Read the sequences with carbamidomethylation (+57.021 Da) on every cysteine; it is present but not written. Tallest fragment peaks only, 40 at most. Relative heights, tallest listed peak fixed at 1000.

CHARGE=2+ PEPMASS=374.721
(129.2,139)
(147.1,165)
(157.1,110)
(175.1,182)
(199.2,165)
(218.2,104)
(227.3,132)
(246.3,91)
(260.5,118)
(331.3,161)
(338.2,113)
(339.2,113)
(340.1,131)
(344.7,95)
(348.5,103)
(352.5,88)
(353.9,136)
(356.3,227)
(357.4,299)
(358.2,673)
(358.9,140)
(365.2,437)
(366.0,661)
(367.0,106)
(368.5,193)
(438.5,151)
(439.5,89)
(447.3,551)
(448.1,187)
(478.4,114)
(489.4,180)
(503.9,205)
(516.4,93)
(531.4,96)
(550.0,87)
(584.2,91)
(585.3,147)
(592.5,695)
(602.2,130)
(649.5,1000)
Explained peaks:
* 129.2 = a(2) or y(1)-18
* 147.1 = y(1)
* 157.1 = b(2)
* 218.2 = y(2)
* 331.3 = y(3)
* 366.0 = p-18^2
* 478.4 = y(4)
* 531.4 = b(5)
* 585.3 = b(6)-17
* 592.5 = y(5)
* 602.2 = b(6)
* 649.5 = y(6)
Rank 1: VGNFLAK (0.99)
Theoretical neutral mass: 747.4279 Da
Intensity explained: 40%
Protein match: WD repeat-containing protein 81 (Wdr81, Q5ND34)
Position in protein: 733-739
Taxon: Mus musculus
Measured neutral mass: 747.427 Da
Order not fixed by the main ion series: none

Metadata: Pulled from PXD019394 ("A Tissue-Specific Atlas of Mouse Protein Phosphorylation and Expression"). The sample comes from Mus musculus. Conditions of this sample: run type: fraction series; material: brain; extract: whole proteome, in-gel tryptic digest; fraction: 3. Proteolysis was carried out with trypsin. MS2 spectra: CID, acquired on LTQ Orbitrap. Fragments were measured at unit resolution, so match them within 0.5 m/z.